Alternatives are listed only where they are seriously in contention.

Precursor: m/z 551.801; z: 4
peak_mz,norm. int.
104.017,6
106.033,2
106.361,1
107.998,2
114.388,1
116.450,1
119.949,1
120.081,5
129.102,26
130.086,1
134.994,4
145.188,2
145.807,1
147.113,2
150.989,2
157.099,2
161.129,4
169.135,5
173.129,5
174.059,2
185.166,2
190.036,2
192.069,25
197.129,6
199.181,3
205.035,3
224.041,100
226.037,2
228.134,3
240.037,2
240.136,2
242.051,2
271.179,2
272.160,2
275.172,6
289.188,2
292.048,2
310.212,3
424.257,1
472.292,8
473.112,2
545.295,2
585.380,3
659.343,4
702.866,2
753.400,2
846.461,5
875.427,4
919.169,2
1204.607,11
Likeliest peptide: no confident match

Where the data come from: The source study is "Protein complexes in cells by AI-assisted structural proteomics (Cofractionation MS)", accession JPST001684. Organism(s): Bacillus subtilis subsp. subtilis str. 168. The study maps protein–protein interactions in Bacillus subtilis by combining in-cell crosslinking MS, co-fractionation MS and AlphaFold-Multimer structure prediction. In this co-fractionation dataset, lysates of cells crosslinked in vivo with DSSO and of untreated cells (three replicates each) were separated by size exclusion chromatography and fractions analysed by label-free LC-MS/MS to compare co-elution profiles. Sample details: strain: 168. The protease used was trypsin. Spectra from Q Exactive.